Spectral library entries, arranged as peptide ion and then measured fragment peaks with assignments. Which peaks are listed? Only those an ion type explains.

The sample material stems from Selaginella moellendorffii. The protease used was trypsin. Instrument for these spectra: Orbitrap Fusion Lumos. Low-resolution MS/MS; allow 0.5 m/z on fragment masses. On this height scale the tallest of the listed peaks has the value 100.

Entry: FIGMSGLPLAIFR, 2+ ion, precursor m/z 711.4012
233.30 [8] <a(2)>
318.30 [9] <b(3)>
322.34 [12] <y(2)>
421.45 [9] <a(4)>
435.32 [9] <y(3)>
449.39 [9] <b(4)>
506.53 [7] <y(4)>
536.48 [10] <b(5)>
575.33 [12] <b(6)-H2O>
581.64 [14] <y(11)++>
593.38 [17] <b(6)>
619.43 [8] <y(5)>
688.57 [50] <b(7)-H2O>
702.71 [55] <precursor-H2O++>
716.62 [45] <y(6)>
717.73 [17] <y(6) iso1>
829.68 [18] <y(7)>
830.76 [6] <y(7) iso1>
886.77 [65] <y(8)>
887.73 [14] <y(8) iso1>
916.71 [7] <b(9)>
973.80 [100] <y(9)>
974.87 [27] <y(9) iso1>
1100.80 [31] <b(11)>
1101.94 [9] <b(11) iso1>
1104.89 [7] <y(10)>
1161.94 [82] <y(11)>
1162.94 [26] <y(11) iso1>
Confidence in the match: 99%

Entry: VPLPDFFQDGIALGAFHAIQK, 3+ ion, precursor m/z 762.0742
493.12 [12] <y(9)++>
528.67 [18] <y(10)++>
596.59 [17] <y(5)>
597.53 [7] <y(5) iso1>
615.65 [30] <b(11)++>
659.47 [91] <y(18)+++>
697.11 [87] <y(19)+++>
736.17 [14] <b(14)++>
743.63 [25] <y(6)>
808.83 [13] <y(15)++>
814.63 [22] <y(7)>
815.74 [11] <y(7) iso1>
871.68 [100] <y(8)>
872.70 [46] <y(8) iso1>
913.57 [13] <b(17)++>
984.78 [34] <y(9)>
985.76 [26] <y(9) iso1>
1055.87 [35] <y(10)>
1056.92 [22] <y(10) iso1>
1059.77 [11] <b(9)>
1060.75 [15] <b(20)-H2O++>
1070.05 [41] <b(20)++>
1116.74 [51] <b(10)>
1117.75 [37] <b(10) iso1>
1225.99 [12] <y(12)>
1226.99 [6] <y(12) iso1>
1229.86 [20] <b(11)>
1230.92 [11] <b(11) iso1>
1300.89 [23] <b(12)>
1301.91 [18] <b(12) iso1>
Confidence in the match: 99%

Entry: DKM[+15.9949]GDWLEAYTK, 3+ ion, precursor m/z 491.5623
248.22 [2] <y(2)>
362.89 [15] <y(6)++>
375.38 [10] <b(6)++>
411.38 [10] <y(3)>
412.38 [2] <y(3) iso1>
422.97 [22] <b(7)-H2O++>
431.96 [72] <b(7)++>
455.87 [12] <y(7)++>
482.44 [49] <y(4)>
483.37 [9] <y(4) iso1>
532.06 [14] <b(9)++>
563.39 [9] <b(5)>
564.51 [3] <b(5) iso1>
593.41 [3] <y(5)-H2O>
611.48 [100] <y(5)>
612.42 [30] <y(5) iso1>
615.54 [9] <y(10)++>
724.53 [13] <y(6)>
725.60 [5] <y(6) iso1>
749.47 [13] <b(6)>
750.47 [7] <b(6) iso1>
862.51 [9] <b(7)>
863.57 [4] <b(7) iso1>
910.70 [2] <y(7)>
Confidence in the match: 99%

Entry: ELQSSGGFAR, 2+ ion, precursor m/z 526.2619
215.23 [3] <a(2)>
225.24 [5] <b(2)-H2O>
246.25 [13] <y(2)>
353.29 [34] <b(3)-H2O>
371.34 [6] <b(3)>
393.40 [7] <y(3)>
396.51 [8] <y(8)-H2O++>
405.47 [25] <y(8)++>
440.32 [15] <b(4)-H2O>
450.37 [15] <y(4)>
451.46 [5] <y(4) iso1>
458.45 [3] <b(4)>
507.44 [69] <y(5)>
517.49 [100] <precursor-H2O++>
545.42 [5] <b(5)>
576.44 [3] <y(6)-H2O>
584.46 [3] <b(6)-H2O>
594.46 [34] <y(6)>
595.42 [9] <y(6) iso1>
641.34 [8] <b(7)-H2O>
663.50 [5] <y(7)-H2O>
681.50 [70] <y(7)>
682.47 [29] <y(7) iso1>
788.59 [17] <b(8)-H2O>
792.48 [2] <y(8)-NH3>
809.56 [31] <y(8)>
810.56 [15] <y(8) iso1>
859.60 [8] <b(9)-H2O>
877.57 [2] <b(9)>
Confidence in the match: 99%

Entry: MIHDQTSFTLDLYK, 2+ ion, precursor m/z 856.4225
625.51 [11] <b(5)>
708.50 [8] <b(6)-H2O>
726.57 [19] <b(6)>
734.66 [100] <y(12)++>
986.73 [27] <y(8)>
987.75 [12] <y(8) iso1>
1061.73 [8] <b(9)>
1087.77 [17] <y(9)>
1198.81 [11] <y(10)-NH3>
1215.83 [21] <y(10)>
1216.93 [9] <y(10) iso1>
1330.94 [27] <y(11)>
1331.96 [15] <y(11) iso1>
Confidence in the match: 99%